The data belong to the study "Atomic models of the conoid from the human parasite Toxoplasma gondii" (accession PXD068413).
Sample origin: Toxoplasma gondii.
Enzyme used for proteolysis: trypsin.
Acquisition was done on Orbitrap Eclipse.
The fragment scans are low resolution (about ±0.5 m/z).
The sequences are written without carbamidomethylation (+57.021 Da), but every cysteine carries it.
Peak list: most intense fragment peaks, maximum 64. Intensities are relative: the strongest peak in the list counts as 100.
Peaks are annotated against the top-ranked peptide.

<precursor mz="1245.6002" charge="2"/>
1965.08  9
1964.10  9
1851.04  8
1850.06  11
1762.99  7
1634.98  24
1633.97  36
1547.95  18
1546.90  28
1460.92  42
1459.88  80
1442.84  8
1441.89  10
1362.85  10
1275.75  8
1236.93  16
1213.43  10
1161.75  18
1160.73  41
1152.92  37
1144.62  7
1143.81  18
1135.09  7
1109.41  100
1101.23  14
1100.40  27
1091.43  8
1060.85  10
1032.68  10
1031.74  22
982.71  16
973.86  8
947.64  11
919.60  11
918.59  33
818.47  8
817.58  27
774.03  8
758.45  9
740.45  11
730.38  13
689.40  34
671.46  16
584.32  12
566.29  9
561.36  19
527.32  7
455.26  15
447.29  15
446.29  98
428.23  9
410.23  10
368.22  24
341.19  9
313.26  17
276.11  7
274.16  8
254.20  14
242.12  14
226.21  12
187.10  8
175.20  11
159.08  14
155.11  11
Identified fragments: y1 = 175.20; y2 = 276.11; y4 = 446.29; y5 = 561.36; y6 = 689.40; y7 = 817.58; y8 = 918.59; y9 = 1031.74; y10 = 1160.73; y11 = 1275.75; y12 = 1362.85; y13 = 1459.88; y14 = 1546.90; y14++ = 774.03; y15 = 1633.97; y16 = 1762.99; y17 = 1850.06; y18 = 1964.10; y18++ = 982.71; y20++ = 1060.85; y21++ = 1109.41; y22++ = 1152.92; b2 = 187.10; b3 = 274.16; b5 = 428.23; b6 = 527.32; y6-H2O = 671.46; y13-H2O = 1441.89; y18-H2O++ = 973.86; b5-H2O = 410.23; y10-NH3 or y22-H2O++ = 1143.81; precursor-H2O++ = 1236.93; y4 iso1 = 447.29; y7 iso1 = 818.47; y8 iso1 = 919.60; y9 iso1 = 1032.68; y10 iso1 = 1161.75; y13 iso1 = 1460.92; y14 iso1 = 1547.95; y15 iso1 = 1634.98; y17 iso1 = 1851.04; y18 iso1 = 1965.08
Proposed peptide: SVSPGVNSESSPSDELTKQDGLTR
Assignment confidence: 99%
Chemical formula: C101H168N30O43
Calculated mass: 2489.1882 Da
Intensity explained: 77%
Cleavages seen: 21 of 23
Protein match: Uncharacterized protein (TGME49_250820, A0A125YIE5)
Taxon: Toxoplasma gondii
Order not fixed by the main ion series: S1-V2, G21-L22